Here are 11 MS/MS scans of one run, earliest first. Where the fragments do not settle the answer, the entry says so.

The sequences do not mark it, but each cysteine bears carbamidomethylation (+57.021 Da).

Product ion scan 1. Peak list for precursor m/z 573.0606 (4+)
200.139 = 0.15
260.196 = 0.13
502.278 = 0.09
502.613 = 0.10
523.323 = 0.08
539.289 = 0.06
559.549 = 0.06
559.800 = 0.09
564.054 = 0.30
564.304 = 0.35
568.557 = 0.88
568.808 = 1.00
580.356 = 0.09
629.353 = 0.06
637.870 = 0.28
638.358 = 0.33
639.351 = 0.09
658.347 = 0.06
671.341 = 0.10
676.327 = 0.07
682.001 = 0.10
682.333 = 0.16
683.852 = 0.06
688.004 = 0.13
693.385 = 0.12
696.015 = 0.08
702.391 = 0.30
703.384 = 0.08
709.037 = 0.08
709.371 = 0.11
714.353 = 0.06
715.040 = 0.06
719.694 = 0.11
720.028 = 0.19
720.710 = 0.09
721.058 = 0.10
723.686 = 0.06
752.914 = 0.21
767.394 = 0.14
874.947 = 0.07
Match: unassigned

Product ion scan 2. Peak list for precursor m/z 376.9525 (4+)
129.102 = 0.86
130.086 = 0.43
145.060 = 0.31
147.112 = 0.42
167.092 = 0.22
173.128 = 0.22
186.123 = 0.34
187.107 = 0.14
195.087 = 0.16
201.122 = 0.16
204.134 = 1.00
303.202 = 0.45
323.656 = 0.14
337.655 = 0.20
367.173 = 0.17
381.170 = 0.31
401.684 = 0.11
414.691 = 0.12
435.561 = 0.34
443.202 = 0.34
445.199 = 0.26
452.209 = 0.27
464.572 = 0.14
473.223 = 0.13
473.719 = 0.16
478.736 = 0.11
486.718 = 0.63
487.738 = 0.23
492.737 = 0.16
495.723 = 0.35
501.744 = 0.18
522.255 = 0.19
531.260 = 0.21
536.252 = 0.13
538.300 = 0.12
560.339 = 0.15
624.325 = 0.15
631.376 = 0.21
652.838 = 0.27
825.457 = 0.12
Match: DAVAWNTMIVGSLK
Confidence in the match: 45%
Assignments: [(129.102, "y1-H2O"), (130.086, "y1-NH3"), (147.112, "y1")]

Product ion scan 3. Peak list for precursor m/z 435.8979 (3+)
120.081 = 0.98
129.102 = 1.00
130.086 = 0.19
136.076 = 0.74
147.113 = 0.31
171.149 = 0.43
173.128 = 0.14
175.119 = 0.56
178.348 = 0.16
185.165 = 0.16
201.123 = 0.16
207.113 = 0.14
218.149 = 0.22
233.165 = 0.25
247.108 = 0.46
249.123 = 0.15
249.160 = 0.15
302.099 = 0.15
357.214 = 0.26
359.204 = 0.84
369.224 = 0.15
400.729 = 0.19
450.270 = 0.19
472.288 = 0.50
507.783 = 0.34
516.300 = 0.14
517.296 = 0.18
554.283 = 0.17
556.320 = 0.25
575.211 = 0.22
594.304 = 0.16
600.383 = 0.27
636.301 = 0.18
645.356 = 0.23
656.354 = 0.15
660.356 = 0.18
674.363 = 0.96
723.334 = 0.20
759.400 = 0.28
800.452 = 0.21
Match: unidentified

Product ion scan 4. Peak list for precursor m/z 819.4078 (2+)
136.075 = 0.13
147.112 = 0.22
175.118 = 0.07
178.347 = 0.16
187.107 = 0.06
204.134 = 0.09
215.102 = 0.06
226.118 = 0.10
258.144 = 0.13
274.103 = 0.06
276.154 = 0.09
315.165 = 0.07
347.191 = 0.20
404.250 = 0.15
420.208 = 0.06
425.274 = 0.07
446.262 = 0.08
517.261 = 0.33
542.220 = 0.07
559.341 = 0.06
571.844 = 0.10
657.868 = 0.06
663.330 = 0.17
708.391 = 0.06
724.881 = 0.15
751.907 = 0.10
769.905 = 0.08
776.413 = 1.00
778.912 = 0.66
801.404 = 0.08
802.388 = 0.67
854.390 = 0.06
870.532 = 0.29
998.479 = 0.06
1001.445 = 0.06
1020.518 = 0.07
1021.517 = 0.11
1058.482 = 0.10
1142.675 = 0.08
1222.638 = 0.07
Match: unidentified

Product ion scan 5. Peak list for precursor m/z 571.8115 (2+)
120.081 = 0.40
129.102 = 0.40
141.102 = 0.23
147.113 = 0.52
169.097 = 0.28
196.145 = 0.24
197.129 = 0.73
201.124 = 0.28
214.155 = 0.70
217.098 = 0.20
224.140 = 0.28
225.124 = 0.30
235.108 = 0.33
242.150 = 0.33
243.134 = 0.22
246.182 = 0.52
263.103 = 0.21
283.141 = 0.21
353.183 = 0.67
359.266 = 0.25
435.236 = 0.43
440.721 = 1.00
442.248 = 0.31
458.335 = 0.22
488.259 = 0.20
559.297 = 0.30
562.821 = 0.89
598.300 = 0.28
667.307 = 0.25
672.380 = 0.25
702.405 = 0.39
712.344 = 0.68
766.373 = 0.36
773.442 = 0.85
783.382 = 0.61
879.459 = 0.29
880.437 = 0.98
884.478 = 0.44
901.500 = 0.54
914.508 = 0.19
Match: VLEEGQKSPR
Confidence in the match: 60%
Assignments: [(672.380, "y6")]
Probably co-isolated: QLQAEDVIVK (2+), giving y1 147.113, b2 242.150, y2 246.182, y3 359.266, y4 458.335, y6 702.405, y7 773.442, y8 901.500

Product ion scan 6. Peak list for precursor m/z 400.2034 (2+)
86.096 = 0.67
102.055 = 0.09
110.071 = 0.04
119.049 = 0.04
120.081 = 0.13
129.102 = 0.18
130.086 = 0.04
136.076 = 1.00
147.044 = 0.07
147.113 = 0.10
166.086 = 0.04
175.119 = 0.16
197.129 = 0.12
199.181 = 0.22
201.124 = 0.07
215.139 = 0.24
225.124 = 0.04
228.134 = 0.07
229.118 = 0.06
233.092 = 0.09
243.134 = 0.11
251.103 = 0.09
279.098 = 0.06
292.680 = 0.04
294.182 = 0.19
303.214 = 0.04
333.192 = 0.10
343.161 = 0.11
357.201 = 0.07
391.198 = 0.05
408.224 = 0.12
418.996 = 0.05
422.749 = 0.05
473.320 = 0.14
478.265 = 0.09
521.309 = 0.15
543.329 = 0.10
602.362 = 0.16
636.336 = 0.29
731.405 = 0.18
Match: VEGGYFK
Confidence in the match: 50%
Lower-ranked matches: YSAYAPK 15%
Assignments for the leading candidate: [(102.055, "immonium E"), (120.081, "immonium F"), (129.102, "y1-H2O"), (130.086, "y1-NH3"), (136.076, "immonium Y"), (147.113, "y1"), (201.124, "a2"), (229.118, "b2"), (294.182, "y2"), (343.161, "b4"), (391.198, "precursor-H2O^2+")]

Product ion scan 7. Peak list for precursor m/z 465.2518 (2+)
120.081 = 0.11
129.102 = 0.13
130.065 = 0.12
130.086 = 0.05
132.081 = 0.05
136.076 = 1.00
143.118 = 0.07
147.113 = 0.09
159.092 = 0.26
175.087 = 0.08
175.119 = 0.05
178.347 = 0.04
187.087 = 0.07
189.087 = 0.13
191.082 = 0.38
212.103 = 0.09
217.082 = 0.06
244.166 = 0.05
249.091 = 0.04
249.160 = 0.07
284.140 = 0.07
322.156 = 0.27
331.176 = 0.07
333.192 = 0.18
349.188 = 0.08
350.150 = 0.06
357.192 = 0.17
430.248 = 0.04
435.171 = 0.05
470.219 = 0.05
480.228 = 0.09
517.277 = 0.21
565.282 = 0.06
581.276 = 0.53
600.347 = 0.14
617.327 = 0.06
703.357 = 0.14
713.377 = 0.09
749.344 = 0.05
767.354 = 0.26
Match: ISEVEQPK
Confidence in the match: 55%
Assignments: [(129.102, "y1-H2O"), (130.086, "y1-NH3"), (147.113, "y1"), (244.166, "y2"), (600.347, "y5")]

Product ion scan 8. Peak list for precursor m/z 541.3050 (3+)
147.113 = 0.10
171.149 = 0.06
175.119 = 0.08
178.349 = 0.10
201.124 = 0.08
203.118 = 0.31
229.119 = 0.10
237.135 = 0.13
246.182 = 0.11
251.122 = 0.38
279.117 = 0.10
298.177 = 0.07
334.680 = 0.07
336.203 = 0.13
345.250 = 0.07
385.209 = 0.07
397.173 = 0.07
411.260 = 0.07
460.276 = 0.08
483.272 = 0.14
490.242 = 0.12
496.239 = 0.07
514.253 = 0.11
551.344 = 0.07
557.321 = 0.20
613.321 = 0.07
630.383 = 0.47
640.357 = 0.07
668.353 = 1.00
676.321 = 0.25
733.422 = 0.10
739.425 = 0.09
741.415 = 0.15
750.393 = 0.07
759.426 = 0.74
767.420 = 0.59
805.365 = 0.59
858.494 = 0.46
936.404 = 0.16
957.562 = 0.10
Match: no reliable match

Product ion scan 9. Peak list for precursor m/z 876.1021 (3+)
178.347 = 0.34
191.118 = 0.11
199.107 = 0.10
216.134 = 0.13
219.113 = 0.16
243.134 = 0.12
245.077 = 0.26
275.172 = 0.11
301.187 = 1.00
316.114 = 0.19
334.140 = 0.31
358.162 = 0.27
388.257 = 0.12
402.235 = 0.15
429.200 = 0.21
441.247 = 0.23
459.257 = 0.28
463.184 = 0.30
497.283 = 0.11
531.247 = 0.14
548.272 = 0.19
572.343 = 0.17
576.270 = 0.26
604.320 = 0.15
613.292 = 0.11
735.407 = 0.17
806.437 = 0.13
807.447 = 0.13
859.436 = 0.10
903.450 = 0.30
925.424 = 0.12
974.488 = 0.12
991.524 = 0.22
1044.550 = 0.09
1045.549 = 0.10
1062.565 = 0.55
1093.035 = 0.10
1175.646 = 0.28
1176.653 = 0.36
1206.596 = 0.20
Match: none found

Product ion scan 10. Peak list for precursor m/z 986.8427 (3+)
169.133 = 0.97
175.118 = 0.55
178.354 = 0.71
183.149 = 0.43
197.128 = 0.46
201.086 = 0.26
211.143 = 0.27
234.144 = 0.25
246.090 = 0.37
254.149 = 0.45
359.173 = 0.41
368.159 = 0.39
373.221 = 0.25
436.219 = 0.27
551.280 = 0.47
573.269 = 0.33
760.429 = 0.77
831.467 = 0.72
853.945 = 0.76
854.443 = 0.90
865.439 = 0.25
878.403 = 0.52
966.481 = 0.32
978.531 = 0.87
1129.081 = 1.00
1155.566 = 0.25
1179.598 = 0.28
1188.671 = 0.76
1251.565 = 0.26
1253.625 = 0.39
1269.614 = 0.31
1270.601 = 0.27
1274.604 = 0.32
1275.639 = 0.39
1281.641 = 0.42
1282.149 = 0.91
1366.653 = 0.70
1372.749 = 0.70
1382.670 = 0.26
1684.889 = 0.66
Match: no reliable match

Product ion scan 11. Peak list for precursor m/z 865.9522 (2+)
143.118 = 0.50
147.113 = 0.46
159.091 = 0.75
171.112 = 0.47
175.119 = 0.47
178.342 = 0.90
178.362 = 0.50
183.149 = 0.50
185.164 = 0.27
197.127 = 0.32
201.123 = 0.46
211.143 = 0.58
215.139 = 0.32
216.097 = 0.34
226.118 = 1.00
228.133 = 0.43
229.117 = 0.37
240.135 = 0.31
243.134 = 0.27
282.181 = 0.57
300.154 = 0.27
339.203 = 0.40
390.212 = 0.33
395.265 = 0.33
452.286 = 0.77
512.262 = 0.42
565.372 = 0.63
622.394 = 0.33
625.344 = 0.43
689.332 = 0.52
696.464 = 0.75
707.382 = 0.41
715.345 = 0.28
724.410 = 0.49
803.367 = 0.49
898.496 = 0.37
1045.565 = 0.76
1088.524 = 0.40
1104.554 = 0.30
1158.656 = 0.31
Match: unidentified

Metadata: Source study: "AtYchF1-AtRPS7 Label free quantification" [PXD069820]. This one is from Arabidopsis thaliana. Conditions of this sample: material: whole seedlings; time: 11 days old. Protease for the digest: trypsin. These are HCD spectra acquired on Orbitrap Fusion Lumos.